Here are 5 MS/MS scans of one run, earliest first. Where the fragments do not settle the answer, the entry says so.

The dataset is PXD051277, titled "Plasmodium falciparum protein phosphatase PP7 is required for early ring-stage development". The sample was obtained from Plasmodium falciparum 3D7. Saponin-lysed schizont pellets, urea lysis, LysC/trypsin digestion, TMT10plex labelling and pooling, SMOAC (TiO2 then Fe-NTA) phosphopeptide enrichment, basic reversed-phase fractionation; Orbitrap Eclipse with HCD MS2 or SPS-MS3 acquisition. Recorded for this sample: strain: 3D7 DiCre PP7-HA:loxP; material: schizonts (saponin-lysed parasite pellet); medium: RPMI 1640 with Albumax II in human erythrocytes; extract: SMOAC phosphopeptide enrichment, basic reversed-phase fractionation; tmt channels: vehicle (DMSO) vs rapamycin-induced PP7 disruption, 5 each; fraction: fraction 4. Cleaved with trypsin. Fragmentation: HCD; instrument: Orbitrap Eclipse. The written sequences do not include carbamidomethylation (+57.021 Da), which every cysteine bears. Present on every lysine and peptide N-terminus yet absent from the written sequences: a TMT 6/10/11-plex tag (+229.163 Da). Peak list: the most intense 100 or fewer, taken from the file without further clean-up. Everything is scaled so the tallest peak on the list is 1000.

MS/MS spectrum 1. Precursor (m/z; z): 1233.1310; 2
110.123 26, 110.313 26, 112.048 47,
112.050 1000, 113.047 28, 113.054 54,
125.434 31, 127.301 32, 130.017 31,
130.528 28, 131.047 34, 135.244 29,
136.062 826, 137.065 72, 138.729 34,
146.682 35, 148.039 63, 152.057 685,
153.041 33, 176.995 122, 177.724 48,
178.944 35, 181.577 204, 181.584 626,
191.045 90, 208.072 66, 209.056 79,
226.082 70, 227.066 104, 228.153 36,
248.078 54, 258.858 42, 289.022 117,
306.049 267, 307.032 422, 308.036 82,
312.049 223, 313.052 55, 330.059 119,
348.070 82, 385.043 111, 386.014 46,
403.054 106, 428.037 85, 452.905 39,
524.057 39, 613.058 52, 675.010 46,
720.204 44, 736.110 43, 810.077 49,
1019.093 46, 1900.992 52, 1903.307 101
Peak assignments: none made
Best hit: none found
Precursor neutral mass: 2464.247 Da

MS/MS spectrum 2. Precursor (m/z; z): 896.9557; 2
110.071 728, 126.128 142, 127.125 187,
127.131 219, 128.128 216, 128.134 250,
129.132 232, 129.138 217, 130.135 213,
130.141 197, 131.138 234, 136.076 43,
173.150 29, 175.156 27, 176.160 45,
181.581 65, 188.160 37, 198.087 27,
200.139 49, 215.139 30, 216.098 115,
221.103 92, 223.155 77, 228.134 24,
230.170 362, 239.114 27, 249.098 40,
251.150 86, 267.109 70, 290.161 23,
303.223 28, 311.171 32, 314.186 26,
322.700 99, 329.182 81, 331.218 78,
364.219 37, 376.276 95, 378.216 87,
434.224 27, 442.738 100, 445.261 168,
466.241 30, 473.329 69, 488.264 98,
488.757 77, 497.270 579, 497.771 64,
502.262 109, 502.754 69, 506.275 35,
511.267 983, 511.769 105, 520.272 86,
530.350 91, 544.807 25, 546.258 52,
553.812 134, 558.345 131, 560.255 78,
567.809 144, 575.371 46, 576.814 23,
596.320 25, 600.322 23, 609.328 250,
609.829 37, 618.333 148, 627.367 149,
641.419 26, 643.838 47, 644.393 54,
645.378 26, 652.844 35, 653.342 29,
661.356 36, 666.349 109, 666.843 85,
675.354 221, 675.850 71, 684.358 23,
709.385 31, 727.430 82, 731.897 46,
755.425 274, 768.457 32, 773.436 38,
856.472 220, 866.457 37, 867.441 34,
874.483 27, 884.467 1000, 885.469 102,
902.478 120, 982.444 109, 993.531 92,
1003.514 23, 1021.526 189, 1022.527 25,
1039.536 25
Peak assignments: none made
Best hit: no confident match
Precursor neutral mass: 1791.897 Da

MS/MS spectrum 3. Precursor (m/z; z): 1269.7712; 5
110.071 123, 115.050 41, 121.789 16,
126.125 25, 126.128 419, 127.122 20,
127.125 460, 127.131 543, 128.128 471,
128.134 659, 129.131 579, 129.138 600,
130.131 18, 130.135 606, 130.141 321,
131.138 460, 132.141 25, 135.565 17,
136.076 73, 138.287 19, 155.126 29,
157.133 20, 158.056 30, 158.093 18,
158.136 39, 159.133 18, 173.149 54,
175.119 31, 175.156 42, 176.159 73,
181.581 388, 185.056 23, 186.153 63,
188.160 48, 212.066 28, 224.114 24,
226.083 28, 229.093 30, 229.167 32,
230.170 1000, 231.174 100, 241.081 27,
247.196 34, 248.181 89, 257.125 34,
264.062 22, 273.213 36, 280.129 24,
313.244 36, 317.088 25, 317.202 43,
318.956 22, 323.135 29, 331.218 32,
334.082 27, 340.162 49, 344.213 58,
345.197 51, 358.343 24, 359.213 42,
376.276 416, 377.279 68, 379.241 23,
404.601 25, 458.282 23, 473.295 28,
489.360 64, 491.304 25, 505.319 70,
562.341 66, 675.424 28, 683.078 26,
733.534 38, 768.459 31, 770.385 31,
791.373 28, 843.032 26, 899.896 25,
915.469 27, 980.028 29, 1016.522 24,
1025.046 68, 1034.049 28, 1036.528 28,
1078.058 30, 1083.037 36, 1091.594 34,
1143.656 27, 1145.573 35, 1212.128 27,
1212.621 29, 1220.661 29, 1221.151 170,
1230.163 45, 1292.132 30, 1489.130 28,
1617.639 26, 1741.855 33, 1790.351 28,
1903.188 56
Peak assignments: none made
Best hit: not identified
Precursor neutral mass: 6343.820 Da

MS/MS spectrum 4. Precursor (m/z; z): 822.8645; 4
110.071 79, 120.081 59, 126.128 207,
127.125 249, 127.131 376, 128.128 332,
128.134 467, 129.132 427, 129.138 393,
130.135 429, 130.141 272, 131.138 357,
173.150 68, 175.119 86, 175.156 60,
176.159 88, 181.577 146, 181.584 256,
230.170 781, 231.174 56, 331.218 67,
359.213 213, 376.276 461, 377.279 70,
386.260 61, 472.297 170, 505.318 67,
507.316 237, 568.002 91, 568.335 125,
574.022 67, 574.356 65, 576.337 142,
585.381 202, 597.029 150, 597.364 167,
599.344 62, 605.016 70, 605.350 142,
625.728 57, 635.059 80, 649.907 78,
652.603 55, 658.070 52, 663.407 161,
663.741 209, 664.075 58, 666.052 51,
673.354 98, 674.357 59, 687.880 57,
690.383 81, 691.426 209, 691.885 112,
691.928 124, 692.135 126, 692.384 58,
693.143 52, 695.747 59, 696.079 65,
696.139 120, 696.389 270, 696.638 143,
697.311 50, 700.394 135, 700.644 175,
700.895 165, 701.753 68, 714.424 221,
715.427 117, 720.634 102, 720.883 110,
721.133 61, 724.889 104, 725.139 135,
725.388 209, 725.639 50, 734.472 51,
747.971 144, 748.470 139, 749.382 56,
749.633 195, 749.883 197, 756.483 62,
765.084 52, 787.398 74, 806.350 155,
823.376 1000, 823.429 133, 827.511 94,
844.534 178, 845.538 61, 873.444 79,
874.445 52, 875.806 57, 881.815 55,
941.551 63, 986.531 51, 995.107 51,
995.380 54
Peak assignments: none made
Best hit: no reliable match
Precursor neutral mass: 3287.429 Da

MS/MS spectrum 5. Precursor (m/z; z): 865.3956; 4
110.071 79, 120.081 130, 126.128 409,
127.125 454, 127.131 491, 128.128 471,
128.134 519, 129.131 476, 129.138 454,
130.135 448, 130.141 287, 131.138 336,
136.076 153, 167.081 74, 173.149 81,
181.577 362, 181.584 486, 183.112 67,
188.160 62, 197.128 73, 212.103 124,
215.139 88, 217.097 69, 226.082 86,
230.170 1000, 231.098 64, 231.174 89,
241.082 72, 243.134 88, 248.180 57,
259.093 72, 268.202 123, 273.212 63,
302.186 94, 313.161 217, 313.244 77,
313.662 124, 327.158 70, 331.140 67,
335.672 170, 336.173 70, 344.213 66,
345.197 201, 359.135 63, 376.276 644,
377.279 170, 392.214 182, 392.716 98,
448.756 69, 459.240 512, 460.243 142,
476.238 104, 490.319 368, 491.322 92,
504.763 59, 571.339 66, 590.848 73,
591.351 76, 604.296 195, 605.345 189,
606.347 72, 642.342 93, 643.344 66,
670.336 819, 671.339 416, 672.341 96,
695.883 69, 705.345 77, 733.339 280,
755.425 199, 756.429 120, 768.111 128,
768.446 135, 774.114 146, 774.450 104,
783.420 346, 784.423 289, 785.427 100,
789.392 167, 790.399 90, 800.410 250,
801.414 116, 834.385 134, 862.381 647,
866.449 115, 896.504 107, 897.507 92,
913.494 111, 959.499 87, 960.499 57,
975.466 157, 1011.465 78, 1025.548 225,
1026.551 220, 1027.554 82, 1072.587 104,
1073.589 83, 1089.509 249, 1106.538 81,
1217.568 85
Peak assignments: none made
Best hit: unknown
Precursor neutral mass: 3457.553 Da